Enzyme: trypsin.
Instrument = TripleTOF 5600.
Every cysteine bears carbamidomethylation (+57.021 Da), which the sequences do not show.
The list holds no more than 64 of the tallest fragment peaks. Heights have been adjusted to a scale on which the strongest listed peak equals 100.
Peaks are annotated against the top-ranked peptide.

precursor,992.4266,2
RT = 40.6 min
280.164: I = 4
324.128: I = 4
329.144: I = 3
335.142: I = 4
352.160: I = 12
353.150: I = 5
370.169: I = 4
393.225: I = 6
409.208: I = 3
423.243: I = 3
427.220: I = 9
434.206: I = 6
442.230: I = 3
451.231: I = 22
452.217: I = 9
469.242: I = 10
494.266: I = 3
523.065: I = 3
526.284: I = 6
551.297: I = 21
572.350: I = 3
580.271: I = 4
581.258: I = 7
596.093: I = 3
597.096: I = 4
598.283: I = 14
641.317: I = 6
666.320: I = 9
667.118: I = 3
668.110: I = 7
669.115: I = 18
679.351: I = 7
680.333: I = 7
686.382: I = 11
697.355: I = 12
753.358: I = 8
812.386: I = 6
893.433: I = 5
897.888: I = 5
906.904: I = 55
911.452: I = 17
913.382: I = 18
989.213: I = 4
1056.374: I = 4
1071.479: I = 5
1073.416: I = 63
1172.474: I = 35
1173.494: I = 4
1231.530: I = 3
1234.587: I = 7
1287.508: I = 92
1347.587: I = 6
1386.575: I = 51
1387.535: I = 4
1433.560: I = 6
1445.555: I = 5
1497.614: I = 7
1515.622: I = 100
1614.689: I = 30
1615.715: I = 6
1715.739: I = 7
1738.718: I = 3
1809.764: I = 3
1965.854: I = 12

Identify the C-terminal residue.
R, arginine.

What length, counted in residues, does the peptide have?
Length: 18 residues.

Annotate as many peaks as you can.
393.225 = y(3); 494.266 = y(4); 551.297 = y(5); 666.320 = y(6); 753.358 = y(7); 913.382 = y(8); 1073.416 = y(9); 1172.474 = y(10); 1287.508 = y(11); 1386.575 = y(12); 1515.622 = y(13); 1614.689 = y(14); 1715.739 = y(15); 906.904 = y(16)^2; 370.169 = b(4); 469.242 = b(5); 598.283 = b(6); 697.355 = b(7); 812.386 = b(8); 911.452 = b(9); 1071.479 = b(10); 1231.530 = b(11); 1433.560 = b(13); 1738.718 = b(16); 1809.764 = b(17); 1056.374 = y(9)-NH3; 1497.614 = y(13)-H2O; 897.888 = y(16)-H2O^2; 352.160 = b(4)-H2O; 353.150 = b(4)-NH3; 451.231 = b(5)-H2O; 452.217 = b(5)-NH3; 580.271 = b(6)-H2O; 581.258 = b(6)-NH3; 679.351 = b(7)-H2O; 680.333 = b(7)-NH3; 893.433 = b(9)-H2O; 427.220 = internal PTVE; 526.284 = internal PTVEV; 641.317 = internal PTVEVD

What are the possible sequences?
GNPTVEVDVCCSDGTFAR [0.99]

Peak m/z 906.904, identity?
The m/z 906.904 peak is y(16)^2, meaning the last 16 residues (PTVEVDVCCSDGTFAR), charge 2+.

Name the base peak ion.
m/z 1515.622, ion y(13), the last 13 residues (EVDVCCSDGTFAR), charge 1+.